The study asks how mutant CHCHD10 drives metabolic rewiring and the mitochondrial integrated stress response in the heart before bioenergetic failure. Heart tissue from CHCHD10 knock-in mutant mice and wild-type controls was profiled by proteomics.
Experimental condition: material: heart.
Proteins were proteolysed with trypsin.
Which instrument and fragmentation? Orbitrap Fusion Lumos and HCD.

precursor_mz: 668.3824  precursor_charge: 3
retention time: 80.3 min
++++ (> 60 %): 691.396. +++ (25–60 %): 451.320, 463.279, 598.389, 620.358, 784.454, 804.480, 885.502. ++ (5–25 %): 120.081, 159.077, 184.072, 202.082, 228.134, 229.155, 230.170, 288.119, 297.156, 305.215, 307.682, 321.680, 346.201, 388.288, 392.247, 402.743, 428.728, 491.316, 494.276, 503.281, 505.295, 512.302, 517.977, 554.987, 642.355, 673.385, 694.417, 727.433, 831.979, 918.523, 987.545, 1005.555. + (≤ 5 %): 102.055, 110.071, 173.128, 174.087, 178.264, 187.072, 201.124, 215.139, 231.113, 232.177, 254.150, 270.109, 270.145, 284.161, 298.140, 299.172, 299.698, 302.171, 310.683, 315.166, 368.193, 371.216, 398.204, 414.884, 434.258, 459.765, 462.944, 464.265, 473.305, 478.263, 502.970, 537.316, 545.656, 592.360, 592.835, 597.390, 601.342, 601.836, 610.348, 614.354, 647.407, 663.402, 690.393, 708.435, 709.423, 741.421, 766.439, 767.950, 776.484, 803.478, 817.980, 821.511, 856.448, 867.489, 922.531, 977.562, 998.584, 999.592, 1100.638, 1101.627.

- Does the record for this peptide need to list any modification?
  Yes. The peptide carries the following: a TMTpro tag on the N-terminus and a TMTpro tag on K13.

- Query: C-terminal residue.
  It is lysine (K).

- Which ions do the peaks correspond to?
  451.320 (y1 +K[TMTpro]), 598.389 (y2 +F), 299.698 (y2++), 727.433 (y3 +E), 784.454 (y4 +G), 885.502 (y5 +T), 998.584 (y6 +L), 392.247 (b1 +[TMTpro]-S), 491.316 (b2 +V), 620.358 (b3 +E), 691.396 (b4 +A), 804.480 (b5 +L), 918.523 (b6 +N), 1005.555 (b7 +S), 709.423 (y3-H2O), 766.439 (y4-H2O), 867.489 (y5-H2O), 473.305 (b2-H2O), 673.385 (b4-H2O), 987.545 (b7-H2O), 1100.638 (b8-H2O), 592.360 (a3), 663.402 (a4), 776.484 (a5), 977.562 (a7), 159.077 (internal TG), 173.128 (internal SL-CO), 174.087 (internal NS-CO), 184.072 (internal NS-H2O), 187.072 (internal GE), 201.124 (internal SL), 202.082 (internal NS), 215.139 (internal LT), 228.134 (internal LN), 270.109 (internal TGE-H2O), 284.161 (internal SLT-H2O), 288.119 (internal TGE), 297.156 (internal LNS-H2O), 299.172 (internal ALN), 302.171 (internal SLT), 315.166 (internal LNS), 102.055 (imm E), 120.081 (imm F), 305.215 (intact tag), 999.592 (y6 M+1)

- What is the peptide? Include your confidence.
  - [TMTpro]-SVEALNSLTGEFK[TMTpro] (99%)